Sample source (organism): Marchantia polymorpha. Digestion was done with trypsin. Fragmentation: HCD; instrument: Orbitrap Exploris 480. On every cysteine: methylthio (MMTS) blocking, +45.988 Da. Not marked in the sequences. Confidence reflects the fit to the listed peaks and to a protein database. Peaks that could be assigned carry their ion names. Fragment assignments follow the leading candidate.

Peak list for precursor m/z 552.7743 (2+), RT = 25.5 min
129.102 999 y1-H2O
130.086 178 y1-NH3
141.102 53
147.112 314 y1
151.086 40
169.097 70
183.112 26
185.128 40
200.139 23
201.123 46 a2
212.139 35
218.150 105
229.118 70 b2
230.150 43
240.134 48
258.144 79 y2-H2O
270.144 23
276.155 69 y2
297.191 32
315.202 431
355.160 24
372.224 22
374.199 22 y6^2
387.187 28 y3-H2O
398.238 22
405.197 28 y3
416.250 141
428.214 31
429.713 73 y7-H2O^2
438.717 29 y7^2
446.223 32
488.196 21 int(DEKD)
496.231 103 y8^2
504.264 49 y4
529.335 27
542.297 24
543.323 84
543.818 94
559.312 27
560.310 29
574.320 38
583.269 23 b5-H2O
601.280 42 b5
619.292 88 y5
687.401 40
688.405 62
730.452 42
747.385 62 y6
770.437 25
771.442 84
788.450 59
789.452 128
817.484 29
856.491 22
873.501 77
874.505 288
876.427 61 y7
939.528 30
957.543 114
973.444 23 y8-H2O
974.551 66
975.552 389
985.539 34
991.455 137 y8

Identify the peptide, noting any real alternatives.
IDEKDVEEK
Reliability: 99%
Probable second peptide in the scan: KTGSSLITPAK, 2+, precursor 551.83. Ions: 218.150: y2 | 230.150: b2 | 315.202: y3 | 416.250: y4 | 529.335: y5 | 574.320: b6 | 687.401: b7 | 788.450: b8 | 873.501: y9 | 974.551: y10